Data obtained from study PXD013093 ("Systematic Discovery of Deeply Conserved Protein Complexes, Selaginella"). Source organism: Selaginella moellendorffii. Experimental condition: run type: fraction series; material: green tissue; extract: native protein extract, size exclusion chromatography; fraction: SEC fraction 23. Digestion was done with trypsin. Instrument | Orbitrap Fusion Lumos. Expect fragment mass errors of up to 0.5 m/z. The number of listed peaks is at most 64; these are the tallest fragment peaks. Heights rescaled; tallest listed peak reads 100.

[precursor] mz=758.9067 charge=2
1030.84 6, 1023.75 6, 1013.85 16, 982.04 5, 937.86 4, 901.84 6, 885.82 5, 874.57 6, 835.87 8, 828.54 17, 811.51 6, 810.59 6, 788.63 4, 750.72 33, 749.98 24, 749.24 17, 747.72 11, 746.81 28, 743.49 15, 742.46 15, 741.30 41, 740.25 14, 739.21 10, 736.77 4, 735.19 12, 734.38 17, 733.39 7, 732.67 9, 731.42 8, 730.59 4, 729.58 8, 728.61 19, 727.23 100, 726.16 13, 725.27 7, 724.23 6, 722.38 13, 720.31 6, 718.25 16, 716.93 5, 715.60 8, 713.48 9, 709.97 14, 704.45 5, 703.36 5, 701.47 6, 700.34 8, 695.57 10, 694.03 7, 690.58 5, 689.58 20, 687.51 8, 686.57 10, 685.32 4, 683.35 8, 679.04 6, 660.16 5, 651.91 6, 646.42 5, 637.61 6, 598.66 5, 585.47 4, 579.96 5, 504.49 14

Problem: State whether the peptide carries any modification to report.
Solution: Yes. On the peptide: oxidation on M12.

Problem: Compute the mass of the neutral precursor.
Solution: It comes to 1515.799 Da, via (m/z − 1.00728) × 2.

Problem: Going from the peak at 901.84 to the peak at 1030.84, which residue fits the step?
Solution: Observed 129.00, residue mass 129.04, matched to glutamate (E).

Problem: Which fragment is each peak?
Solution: y4 (504.49), y6 (689.58), y6 M+1 (690.58), prec-18^2 (749.98), y7 (788.63), b7-18 (810.59), b7 (828.54), y8 (901.84), b9 or y9-17 (1013.85), y9 (1030.84)

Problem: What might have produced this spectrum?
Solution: NEDKELVGKPLM[+15.9949]K
P(correct): 0.99

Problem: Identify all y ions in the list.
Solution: y4, y6, y7, y8 and y9.

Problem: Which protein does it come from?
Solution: Tr-type G domain-containing protein (SELMODRAFT_411087, D8RGJ4), residues 307 to 319 (other genes whose proteins hold it: 1).

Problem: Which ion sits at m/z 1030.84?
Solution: m/z 1030.84 is labelled y9, which refers to the last 9 residues (ELVGKPLMK), charge 1+.